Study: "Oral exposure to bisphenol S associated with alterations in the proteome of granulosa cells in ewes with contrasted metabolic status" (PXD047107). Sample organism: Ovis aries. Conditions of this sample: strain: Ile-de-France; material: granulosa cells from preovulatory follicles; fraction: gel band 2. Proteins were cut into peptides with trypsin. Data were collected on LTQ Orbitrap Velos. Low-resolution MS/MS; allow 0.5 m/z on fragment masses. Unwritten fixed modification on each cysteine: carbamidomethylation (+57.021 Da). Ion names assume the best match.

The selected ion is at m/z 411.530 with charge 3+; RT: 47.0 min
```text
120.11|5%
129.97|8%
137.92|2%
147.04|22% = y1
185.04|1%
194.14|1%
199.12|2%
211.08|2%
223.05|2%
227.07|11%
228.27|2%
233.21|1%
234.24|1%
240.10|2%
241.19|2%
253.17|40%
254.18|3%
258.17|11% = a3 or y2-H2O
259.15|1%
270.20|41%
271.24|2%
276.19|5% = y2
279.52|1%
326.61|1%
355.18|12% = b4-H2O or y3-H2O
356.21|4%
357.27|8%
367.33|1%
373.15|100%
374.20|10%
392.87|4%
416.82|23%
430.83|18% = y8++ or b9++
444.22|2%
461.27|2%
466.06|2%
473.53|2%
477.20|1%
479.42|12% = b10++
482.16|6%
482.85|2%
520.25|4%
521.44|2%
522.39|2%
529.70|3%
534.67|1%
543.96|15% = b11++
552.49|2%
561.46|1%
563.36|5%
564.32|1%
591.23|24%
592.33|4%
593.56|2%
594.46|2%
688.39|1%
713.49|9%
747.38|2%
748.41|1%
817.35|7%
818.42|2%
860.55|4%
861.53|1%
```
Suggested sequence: VSVSDAEGDPEK
Match probability: 0.35
Close rivals: DIEEMEIPEK - 0.15
Measured neutral mass: 1231.568 Da